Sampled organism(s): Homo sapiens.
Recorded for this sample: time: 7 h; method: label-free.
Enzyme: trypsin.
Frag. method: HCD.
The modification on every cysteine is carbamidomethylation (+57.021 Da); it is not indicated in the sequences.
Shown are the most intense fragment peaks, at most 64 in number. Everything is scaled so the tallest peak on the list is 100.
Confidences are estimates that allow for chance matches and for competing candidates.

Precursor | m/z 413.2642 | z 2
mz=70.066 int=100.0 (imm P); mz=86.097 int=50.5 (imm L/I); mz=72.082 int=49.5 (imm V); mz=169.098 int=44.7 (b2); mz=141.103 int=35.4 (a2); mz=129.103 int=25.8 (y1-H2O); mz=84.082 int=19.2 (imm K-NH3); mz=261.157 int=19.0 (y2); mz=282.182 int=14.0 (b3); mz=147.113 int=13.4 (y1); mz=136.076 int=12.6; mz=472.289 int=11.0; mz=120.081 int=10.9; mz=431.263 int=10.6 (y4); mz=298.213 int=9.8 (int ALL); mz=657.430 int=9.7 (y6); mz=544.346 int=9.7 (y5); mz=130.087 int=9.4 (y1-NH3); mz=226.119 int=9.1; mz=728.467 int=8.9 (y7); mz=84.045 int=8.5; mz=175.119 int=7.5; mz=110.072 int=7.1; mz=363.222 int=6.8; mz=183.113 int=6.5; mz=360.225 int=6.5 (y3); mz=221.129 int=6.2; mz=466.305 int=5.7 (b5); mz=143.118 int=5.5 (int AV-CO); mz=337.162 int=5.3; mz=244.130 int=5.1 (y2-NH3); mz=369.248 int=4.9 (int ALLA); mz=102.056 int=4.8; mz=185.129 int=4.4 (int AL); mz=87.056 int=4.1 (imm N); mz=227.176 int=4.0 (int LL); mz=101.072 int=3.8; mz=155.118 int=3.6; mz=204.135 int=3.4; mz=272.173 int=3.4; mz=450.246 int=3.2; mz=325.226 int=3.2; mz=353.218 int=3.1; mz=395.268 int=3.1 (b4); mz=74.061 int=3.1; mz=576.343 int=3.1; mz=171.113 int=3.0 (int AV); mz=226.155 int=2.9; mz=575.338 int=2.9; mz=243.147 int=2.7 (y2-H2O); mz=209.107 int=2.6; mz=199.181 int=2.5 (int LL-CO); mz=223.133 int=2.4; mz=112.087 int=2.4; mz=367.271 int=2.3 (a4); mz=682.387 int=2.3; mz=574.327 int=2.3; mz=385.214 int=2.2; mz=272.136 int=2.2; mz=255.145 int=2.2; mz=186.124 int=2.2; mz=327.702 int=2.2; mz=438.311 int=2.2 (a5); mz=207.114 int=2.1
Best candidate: PALLAVNK
Confidence: firm, 99%
Modifications: none
Precursor mass error: +2.2 ppm
Explained intensity: 76%
Bonds covered: 7 of 7
From protein: GTP-binding protein 10 (GTPBP10, A4D1E9)
Measured neutral mass: 824.514 Da
Residues whose order the peaks leave open: none